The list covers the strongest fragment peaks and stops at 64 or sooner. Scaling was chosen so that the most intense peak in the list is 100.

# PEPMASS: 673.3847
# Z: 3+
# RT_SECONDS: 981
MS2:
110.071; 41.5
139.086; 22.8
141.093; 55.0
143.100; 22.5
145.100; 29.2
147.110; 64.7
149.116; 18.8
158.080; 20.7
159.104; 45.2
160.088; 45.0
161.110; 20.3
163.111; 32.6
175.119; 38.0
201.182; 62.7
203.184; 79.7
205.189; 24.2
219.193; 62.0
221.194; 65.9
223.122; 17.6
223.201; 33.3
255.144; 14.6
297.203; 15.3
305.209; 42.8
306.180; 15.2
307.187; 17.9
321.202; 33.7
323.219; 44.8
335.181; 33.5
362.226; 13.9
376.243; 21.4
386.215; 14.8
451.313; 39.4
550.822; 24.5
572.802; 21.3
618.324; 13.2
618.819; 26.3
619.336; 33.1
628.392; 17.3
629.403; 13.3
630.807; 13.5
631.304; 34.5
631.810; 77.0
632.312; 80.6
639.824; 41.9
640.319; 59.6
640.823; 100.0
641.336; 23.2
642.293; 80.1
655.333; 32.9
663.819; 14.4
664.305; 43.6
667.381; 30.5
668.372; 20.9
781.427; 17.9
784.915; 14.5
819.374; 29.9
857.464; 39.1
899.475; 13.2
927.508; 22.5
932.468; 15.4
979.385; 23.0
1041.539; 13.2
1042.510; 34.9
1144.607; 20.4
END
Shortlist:
* [iTRAQ8plex]-AK[iTRAQ8plex]YEHNTDK[iTRAQ8plex]: 0.90
Modifications: an iTRAQ 8-plex tag on the N-terminus, an iTRAQ 8-plex tag on K2 and an iTRAQ 8-plex tag on K9; Formula: C68[13C]21H144N23[15N]3O26; Matched intensity: 10%; Cleavages seen: 5 of 8; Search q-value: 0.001; From protein: Neutral ceramidase (C7M84_015850, A0A423U9J7); Position in protein: 213-221; Residues whose order the peaks leave open: K2-E4, T7-D8
Ions assigned:
ion	m/z
H immonium	110.071
intact tag	305.209
b1	376.243
y1	451.313
b4++	550.822
y3	667.381
y4	781.427

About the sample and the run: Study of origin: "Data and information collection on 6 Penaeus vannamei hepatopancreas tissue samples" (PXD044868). Organism(s): Penaeus vannamei. Experimental condition: material: hepatopancreas; treatment: white spot syndrome virus infection; time: 12 h post infection. Enzyme: trypsin. These spectra were measured on Q Exactive HF.